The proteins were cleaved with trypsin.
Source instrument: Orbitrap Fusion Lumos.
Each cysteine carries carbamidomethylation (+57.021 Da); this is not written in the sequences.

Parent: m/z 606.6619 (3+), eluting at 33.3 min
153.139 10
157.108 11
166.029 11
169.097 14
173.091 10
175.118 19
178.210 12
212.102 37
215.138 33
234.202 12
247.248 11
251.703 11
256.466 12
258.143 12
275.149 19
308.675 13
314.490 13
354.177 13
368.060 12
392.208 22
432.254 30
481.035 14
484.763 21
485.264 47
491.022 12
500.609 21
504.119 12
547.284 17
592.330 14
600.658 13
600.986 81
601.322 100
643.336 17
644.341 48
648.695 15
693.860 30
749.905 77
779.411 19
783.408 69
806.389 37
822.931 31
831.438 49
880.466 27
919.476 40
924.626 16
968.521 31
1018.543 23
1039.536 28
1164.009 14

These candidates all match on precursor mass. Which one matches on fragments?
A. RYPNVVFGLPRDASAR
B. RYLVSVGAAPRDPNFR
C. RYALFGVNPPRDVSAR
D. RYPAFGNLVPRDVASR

Answer: D
A count of matched b and y ions gives 3 for A, 3 for B, 7 for C and 10 for D.

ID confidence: high
Interpreted peaks: 601.322 = precursor-NH3+++ isotope, 600.986 = precursor-NH3+++, 749.905 = y14++, 783.408 = y7-NH3, 831.438 = y15++, 919.476 = b8, 806.389 = b7, 822.931 = y15-NH3++, 432.254 = y4, 693.860 = b12++, 1018.543 = b9, 392.208 = y7-NH3++, 175.118 = y1, 547.284 = y5, 169.097 = int PA, 592.330 = y11++, 600.658 = precursor-H2O+++, 258.143 = int VAS, 157.108 = y1-H2O